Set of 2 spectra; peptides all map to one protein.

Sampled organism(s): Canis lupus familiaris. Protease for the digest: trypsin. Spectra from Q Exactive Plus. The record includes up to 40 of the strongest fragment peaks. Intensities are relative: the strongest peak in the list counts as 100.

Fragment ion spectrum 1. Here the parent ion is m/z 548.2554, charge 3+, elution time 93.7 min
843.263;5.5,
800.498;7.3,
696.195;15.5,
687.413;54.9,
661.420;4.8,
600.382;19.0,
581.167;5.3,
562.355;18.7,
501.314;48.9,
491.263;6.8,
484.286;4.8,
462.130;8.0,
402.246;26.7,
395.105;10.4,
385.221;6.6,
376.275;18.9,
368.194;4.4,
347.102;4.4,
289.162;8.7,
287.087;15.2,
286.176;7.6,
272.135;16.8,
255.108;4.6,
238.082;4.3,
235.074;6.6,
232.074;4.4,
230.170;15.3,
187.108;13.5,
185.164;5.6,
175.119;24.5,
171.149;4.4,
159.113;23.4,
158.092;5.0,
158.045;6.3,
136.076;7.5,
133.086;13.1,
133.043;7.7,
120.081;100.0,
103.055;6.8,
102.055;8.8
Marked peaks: 175.119 is y1 +R, 289.162 is y2 +N, 402.246 is y3 +L, 501.314 is y4 +V, 600.382 is y5 +V, 687.413 is y6 +S, 800.498 is y7 +L, 235.074 is b2 +M[+15.9949]S, 395.105 is b3 +C[+57.0215], 581.167 is b5 +AD, 696.195 is b6 +D, 843.263 is b7 +F, 158.092 is y1-NH3, 272.135 is y2-NH3, 385.221 is y3-NH3, 484.286 is y4-NH3, 159.113 is internal-SV-CO, 187.108 is internal-SV, 232.074 is internal-C[+57.0215]A, 286.176 is internal-SVV, 347.102 is internal-C[+57.0215]AD, 462.130 is internal-C[+57.0215]ADD, 120.081 is imm. F, 133.043 is imm. C(cam)
What it could be:
  M[+15.9949]SC[+57.0215]ADDFLSVVLNR, secure

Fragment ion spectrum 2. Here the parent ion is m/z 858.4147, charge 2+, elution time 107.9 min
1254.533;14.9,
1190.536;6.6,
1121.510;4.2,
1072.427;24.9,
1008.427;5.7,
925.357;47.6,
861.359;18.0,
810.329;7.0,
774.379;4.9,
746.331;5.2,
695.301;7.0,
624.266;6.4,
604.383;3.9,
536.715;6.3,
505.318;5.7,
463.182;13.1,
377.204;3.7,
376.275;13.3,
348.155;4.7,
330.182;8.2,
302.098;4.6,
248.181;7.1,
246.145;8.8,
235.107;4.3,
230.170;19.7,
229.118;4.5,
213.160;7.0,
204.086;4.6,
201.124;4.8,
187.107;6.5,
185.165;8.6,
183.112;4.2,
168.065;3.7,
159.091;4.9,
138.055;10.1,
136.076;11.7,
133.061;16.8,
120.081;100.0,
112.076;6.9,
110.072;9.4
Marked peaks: 133.061 is y1 +N, 246.145 is y2 +L, 377.204 is b1 +[+229.1629]-M[+15.9949], 624.266 is b3 +SC[+57.0215], 695.301 is b4 +A, 810.329 is b5 +D, 925.357 is b6 +D, 1072.427 is b7 +F, 229.118 is y2-NH3, 746.331 is b5-CH4SO, 861.359 is b6-CH4SO, 1008.427 is b7-CH4SO, 1121.510 is b8-CH4SO, 1254.533 is b9-H2O, 183.112 is internal-LS-H2O, 185.165 is internal-VL-CO, 187.107 is internal-SV, 201.124 is internal-LS, 213.160 is internal-VL, 302.098 is internal-ADD, 120.081 is imm. F, 230.170 is intact tag
What it could be:
  [+229.1629]-M[+15.9949]SC[+57.0215]ADDFLSVVLN, secure

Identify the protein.
Albumin (ALB, A0A8C0P0P8).

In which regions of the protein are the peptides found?
MSCADDFLSVVLN (513-525), MSCADDFLSVVLNR (513-526).

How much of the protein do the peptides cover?
Coverage: 14 of 651 residues, 2%.